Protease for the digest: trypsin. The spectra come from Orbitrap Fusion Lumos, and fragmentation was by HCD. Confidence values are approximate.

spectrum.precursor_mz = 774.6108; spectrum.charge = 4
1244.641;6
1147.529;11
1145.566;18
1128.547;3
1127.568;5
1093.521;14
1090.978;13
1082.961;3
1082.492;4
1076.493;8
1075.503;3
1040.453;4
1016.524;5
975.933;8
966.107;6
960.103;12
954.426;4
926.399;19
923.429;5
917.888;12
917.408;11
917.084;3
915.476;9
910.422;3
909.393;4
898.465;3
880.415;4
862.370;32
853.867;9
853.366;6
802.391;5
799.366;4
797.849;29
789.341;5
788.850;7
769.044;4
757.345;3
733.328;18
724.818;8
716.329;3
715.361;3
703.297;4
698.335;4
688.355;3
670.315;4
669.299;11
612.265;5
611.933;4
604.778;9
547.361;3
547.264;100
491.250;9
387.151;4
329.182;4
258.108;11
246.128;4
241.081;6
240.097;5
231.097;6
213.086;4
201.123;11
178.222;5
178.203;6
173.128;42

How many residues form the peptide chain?
A total of 25 residues.

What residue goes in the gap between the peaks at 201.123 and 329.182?
The residue mass of glutamine (Q) is 128.059, which matches the gap of 128.059.

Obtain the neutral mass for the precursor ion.
3094.414 Da, i.e. (m/z − 1.00728) × 4.

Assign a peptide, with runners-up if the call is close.
SLQETDKITEVQEEQEDPYLNDRC[Carbamidomethyl]R
Estimated confidence: 0.99

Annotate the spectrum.
173.128 (a2), 201.123 (b2), 213.086 (int DP), 231.097 (int ET), 240.097 (int QE-H2O), 246.128 (y3 2+), 258.108 (int QE), 329.182 (b3), 387.151 (int QEE), 491.250 (y3), 547.264 (y8 2+), 604.778 (y9 2+), 669.299 (y10 2+), 703.297 (y5-NH3), 724.818 (y11-NH3 2+), 733.328 (y11 2+), 788.850 (y12-H2O 2+), 789.341 (y12-NH3 2+), 797.849 (y12 2+), 802.391 (b7), 853.366 (y13-H2O 2+), 853.867 (y13-H2O 2+ isotope), 862.370 (y13 2+), 915.476 (b8), 917.888 (y14-NH3 2+), 926.399 (y14 2+), 975.933 (y15 2+), 1016.524 (b9), 1040.453 (y16 2+), 1075.503 (y8-H2O), 1076.493 (y8-NH3), 1090.978 (y17 2+), 1093.521 (y8), 1128.547 (b10-NH3), 1145.566 (b10), 1147.529 (y18 2+), 1244.641 (b11)